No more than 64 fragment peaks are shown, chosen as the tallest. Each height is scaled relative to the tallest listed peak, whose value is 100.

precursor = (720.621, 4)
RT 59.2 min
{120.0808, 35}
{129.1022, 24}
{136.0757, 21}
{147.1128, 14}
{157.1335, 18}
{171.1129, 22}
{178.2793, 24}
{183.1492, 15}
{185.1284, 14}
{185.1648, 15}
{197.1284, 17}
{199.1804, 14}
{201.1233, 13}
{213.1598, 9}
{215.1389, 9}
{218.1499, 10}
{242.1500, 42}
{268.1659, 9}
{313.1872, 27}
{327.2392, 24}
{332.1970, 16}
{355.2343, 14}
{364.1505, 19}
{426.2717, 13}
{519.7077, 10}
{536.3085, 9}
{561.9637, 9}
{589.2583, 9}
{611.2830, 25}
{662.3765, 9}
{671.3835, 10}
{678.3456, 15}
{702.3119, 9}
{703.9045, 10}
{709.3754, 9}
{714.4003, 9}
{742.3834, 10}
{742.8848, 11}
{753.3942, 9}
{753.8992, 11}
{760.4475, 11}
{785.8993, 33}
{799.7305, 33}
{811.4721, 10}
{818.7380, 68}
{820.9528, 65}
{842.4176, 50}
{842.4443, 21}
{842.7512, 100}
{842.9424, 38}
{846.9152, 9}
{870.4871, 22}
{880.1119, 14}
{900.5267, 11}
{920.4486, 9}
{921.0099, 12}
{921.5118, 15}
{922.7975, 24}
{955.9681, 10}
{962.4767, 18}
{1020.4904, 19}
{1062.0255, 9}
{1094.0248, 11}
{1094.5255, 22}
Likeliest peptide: IGAIAGPLFEAFM(+15.99)EGAVKDRLENSEAK
Estimated probability: 99%
Formula: C127H203N33O41S
Explained intensity: 50%
Backbone bonds with an ion: 13 of 26
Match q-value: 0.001
Source protein: Acetyl-coenzyme A synthetase (acsA, P39062)
Identified fragments: y23+++ isotope = 842.75 | y22+++ = 818.74 | y23+++ = 842.42 | b3 = 242.15 | F immonium = 120.08 | y21+++ = 799.73 | internal-GAIA = 313.19 | y26+++ = 922.80 | a4 = 327.24 | y1-H2O = 129.10 | b2 = 171.11 | y19++ isotope = 1094.53 | y18++ = 1020.49 | y24+++ = 880.11 | b4 = 355.23 | y1 = 147.11 | b5 = 426.27 | y2-NH3 = 201.12 | y19++ = 1094.02 | y17++ = 955.97 | y2 = 218.15 | y15++ = 846.92 | y19-CH4SO++ = 1062.03 | y16++ = 920.45 | internal-GPL = 268.17

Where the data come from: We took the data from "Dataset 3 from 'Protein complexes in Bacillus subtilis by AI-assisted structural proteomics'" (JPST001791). The sample was sourced from Bacillus subtilis subsp. subtilis str. 168. Experimental condition: strain: 168; material: cells, soluble proteome; treatment: in-cell crosslinking with DSSO; extract: crosslinked peptides enriched by cation exchange and size exclusion chromatography. The peptides result from digestion with trypsin. The data come from Orbitrap Fusion Lumos.